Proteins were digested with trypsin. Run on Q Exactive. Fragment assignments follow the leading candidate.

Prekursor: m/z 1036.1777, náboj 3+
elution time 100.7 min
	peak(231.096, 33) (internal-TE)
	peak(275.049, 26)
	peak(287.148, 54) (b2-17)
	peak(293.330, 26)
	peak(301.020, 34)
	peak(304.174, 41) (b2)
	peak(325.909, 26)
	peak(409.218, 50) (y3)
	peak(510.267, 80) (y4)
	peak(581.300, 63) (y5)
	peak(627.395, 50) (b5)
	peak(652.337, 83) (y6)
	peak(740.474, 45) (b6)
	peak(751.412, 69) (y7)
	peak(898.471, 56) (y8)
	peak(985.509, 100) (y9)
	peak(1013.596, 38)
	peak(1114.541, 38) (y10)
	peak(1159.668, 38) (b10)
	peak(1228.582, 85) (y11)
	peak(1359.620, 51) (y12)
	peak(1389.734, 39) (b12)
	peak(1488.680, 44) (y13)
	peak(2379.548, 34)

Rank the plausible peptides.
FRPLLLQSGFTEQTEMNESFVAATFSR - very high, 99%

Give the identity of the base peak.
mz=985.509; ion=y9; description=the last 9 residues (SFVAATFSR), charge 1+